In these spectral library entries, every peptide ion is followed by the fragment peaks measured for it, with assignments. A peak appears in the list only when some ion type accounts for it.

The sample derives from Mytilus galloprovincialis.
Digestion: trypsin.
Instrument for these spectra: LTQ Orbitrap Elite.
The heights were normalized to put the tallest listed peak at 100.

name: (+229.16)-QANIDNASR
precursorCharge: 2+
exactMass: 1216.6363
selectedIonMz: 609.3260
mass_to_charge: [158.092,175.119,230.170,245.124,330.234,358.228,429.264,430.203,447.231,515.312,543.308,562.256,656.387,771.417,860.417,885.458]
y: [23,69,97,24,37,44,22,17,100,16,56,11,17,33,21,23]
ion: ["y1-NH3","y1","cleaved tag","y2-NH3","a1","b1","b2","y4-NH3","y4","a3","b3","y5","b4","b5","y8","b6"]
Match probability: 99%

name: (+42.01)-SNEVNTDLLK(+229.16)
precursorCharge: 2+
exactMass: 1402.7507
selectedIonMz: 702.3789
mass_to_charge: [216.097,226.081,230.169,244.091,355.123,373.132,376.273,489.359,602.438,717.461,915.530,932.554]
y: [22,100,47,52,12,10,57,31,9,17,19,13]
ion: ["a2","b2-H2O","cleaved tag","b2","b3-H2O","b3","y1","y2","y3","y4","y6-NH3","y6"]
Match probability: 99%